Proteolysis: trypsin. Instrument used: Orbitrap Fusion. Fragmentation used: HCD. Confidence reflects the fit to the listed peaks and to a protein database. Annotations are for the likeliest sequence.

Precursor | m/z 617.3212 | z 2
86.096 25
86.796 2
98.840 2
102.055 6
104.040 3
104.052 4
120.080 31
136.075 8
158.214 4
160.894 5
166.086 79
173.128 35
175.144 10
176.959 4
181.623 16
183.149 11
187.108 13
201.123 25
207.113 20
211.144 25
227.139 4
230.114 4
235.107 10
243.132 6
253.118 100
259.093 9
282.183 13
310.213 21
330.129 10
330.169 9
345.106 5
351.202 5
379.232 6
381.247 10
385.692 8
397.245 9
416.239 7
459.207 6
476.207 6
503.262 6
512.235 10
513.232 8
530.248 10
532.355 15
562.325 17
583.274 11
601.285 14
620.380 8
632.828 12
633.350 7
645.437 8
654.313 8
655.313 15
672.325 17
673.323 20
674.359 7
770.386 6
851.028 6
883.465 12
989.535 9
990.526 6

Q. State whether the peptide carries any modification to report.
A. No modifications to list.

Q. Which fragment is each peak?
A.
166.086  y1 +F
253.118  y2 +S
562.325  y5 +PLV
633.350  y6 +A
201.123  b2 +SL
330.169  b3 +E
459.207  b4 +E
530.248  b5 +A
601.285  b6 +A
672.325  b7 +A
235.107  y2-18
512.235  b5-18
583.274  b6-18
654.313  b7-18
173.128  a2
183.149  int PL-28
187.108  int VS
211.144  int PL
243.132  int LE
259.093  int EE
282.183  int APL
310.213  int PLV
330.129  int EEA
381.247  int APLV
397.245  int PLVS
86.096  imm. L/I
102.055  imm. E
120.080  imm. F

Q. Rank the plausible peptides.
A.
- SLEEAAAPLVSF [confident]

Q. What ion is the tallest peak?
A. The peak at m/z 253.118 is y2: the last 2 residues (SF), charge 1+.

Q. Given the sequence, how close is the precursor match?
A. m/z (calc) = 617.3217; error = -0.8 ppm.

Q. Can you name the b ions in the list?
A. b2, b3, b4, b5, b6 and b7.